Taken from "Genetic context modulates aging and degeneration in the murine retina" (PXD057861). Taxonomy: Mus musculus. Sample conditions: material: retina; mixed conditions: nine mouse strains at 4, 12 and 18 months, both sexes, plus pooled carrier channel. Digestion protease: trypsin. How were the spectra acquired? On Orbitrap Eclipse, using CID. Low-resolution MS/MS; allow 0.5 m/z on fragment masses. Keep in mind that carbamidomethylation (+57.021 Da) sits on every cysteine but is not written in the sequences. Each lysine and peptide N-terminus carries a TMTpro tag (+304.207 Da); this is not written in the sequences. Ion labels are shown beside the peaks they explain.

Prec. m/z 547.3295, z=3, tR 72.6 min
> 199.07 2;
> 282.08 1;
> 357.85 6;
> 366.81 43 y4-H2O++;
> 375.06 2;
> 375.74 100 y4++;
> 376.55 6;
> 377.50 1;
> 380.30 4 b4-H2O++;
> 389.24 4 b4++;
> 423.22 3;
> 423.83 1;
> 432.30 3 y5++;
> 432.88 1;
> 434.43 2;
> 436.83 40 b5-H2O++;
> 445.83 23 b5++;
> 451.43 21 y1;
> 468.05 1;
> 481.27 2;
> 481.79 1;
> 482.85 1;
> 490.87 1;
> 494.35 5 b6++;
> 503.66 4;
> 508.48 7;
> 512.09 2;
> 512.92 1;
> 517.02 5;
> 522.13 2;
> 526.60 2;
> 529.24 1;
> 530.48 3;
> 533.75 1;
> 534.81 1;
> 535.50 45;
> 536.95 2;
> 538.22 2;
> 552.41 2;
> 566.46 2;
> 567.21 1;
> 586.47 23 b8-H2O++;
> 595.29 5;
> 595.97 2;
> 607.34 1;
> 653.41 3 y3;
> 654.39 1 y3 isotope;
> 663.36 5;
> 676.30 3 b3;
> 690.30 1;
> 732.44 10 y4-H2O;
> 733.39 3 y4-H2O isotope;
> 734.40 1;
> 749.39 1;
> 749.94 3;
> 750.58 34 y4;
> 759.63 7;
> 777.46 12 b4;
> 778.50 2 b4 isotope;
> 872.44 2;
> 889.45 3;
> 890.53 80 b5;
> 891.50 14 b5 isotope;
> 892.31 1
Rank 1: ELETLPTTK
Probability: 0.99
PTMs: only the fixed ones
Formula: C61[13C]14H128N12[15N]4O23
Theoretical neutral mass: 1638.9689 Da
Error: -1.4 ppm
Cleavages seen: 5 of 8
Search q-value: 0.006
Observed mass: 1638.967 Da